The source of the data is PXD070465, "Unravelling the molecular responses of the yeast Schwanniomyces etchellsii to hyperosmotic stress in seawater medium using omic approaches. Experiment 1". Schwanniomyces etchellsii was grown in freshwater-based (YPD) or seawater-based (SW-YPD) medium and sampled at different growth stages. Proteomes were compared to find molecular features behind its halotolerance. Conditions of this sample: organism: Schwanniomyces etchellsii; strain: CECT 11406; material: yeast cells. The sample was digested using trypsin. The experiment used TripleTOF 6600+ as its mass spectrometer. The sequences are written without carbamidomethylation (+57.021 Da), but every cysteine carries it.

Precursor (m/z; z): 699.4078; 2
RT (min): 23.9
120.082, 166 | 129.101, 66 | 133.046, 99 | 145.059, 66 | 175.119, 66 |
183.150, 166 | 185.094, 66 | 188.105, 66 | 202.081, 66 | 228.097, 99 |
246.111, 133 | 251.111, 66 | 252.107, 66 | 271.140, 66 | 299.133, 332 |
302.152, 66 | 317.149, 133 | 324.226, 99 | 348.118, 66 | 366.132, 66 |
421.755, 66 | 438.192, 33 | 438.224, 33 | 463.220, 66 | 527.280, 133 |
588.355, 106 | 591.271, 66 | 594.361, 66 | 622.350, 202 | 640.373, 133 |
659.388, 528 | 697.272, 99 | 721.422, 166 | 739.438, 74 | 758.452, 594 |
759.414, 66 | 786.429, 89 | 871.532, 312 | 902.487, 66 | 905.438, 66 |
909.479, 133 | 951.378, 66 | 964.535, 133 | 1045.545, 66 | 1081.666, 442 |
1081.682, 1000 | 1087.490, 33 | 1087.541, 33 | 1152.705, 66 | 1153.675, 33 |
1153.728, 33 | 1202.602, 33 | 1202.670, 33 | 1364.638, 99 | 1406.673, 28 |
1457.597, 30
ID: SGTAPILVATAVAAR 0.99
Mods: none; Elemental formula: C61H108N18O19; Theoretical neutral mass: 1396.8038 Da; Bond coverage: 8 of 14; Measured neutral mass: 1396.801 Da; Stretches of unproven order: S1-G2, P5-I6, T10-A14
Peak labels: y1 = 175.119, y6 = 588.355, y7 = 659.388, y8 = 758.452, y9 = 871.532, y11 = 1081.666, y12 = 1152.705, b2 = 145.059, b3 = 246.111, b4 = 317.149, b6 = 527.280, b7 = 640.373, b8 = 739.438, b3-H2O = 228.097, b4-H2O = 299.133, b7-H2O = 622.350, b8-H2O = 721.422, b11-H2O = 964.535, PIL internal = 324.226